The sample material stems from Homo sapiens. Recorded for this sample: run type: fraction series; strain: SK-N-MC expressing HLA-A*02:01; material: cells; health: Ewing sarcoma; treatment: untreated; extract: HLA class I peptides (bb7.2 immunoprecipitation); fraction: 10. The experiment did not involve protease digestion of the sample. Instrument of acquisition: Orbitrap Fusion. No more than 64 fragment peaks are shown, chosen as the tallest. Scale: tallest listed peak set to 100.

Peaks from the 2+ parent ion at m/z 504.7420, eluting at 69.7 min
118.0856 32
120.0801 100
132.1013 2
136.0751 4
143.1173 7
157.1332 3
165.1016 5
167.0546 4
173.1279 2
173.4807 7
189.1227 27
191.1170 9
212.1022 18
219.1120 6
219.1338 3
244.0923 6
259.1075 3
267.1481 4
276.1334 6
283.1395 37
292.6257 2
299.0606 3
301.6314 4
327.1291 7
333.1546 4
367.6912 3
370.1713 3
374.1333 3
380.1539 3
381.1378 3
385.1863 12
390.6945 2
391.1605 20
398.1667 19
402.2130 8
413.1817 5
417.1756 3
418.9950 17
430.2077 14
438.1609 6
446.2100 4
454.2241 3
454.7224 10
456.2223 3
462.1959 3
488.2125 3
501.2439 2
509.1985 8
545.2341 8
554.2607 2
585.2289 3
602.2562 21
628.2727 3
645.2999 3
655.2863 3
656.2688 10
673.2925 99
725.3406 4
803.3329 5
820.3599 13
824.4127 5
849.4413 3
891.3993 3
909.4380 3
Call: FQDPNAFAV
Match probability: 99%
Monoisotopic mass: 1007.4712 Da
Mass error: -1.8 ppm
Bond coverage: 7 of 8
Neutral mass: 1007.469 Da
Order not shown by the fragments: F1-Q2
Labelled peaks:
118.0856 32 y1
120.0801 100 imm. F
132.1013 2 ?
136.0751 4 ?
143.1173 7 ?
157.1332 3 ?
165.1016 5 ?
167.0546 4 ?
173.1279 2 ?
173.4807 7 ?
189.1227 27 y2
191.1170 9 int(AF-CO)
212.1022 18 int(PN)
219.1120 6 int(AF)
219.1338 3 ?
244.0923 6 int(QD)
259.1075 3 b2-NH3
267.1481 4 ?
276.1334 6 b2
283.1395 37 int(PNA)
292.6257 2 ?
299.0606 3 ?
301.6314 4 ?
327.1291 7 int(DPN)
333.1546 4 int(NAF)
367.6912 3 ?
370.1713 3 ?
374.1333 3 b3-NH3
380.1539 3 ?
381.1378 3 ?
385.1863 12 ?
390.6945 2 ?
391.1605 20 b3
398.1667 19 int(DPNA)
402.2130 8 ?
413.1817 5 ?
417.1756 3 ?
418.9950 17 ?
430.2077 14 int(PNAF)
438.1609 6 ?
446.2100 4 ?
454.2241 3 ?
454.7224 10 ?
456.2223 3 ?
462.1959 3 ?
488.2125 3 b4
501.2439 2 int(PNAFA)
509.1985 8 ?
545.2341 8 ?
554.2607 2 ?
585.2289 3 b5-NH3
602.2562 21 b5
628.2727 3 ?
645.2999 3 a6
655.2863 3 b6-H2O
656.2688 10 b6-NH3
673.2925 99 b6
725.3406 4 ?
803.3329 5 b7-NH3
820.3599 13 b7
824.4127 5 ?
849.4413 3 ?
891.3993 3 b8
909.4380 3 ?